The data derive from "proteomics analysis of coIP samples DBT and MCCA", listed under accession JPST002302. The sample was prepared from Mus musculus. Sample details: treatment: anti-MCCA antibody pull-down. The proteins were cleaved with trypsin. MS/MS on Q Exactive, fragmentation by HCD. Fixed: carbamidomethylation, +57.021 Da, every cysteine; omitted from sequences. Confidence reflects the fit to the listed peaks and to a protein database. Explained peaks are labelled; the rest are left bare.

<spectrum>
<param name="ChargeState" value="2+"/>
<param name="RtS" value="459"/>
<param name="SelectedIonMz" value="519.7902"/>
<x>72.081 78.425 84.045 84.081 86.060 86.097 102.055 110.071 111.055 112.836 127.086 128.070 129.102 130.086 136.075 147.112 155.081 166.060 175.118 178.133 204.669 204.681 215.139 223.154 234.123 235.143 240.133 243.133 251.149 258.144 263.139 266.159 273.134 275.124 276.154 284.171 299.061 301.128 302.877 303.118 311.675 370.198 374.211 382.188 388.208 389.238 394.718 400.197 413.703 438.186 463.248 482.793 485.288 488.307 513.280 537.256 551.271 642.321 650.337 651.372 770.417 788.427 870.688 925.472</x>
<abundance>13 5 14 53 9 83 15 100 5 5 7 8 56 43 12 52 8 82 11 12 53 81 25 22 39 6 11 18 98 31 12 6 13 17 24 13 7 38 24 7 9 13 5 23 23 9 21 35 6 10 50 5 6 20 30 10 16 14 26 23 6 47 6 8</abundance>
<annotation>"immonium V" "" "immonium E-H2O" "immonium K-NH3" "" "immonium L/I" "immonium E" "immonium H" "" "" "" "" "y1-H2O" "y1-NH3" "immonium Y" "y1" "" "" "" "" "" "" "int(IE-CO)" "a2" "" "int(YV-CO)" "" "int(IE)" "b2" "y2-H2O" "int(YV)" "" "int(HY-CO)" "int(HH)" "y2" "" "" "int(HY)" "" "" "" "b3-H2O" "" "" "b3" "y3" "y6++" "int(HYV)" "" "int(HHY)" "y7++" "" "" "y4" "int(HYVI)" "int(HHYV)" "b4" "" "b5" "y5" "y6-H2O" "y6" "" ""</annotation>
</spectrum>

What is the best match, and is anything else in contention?
IHHYVIEK 0.99

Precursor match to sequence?
Compared with the calculated m/z (519.7902), the error amounts to 0.0 ppm.

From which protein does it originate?
Titin (Ttn, A2ASS6), residues 30269 to 30276.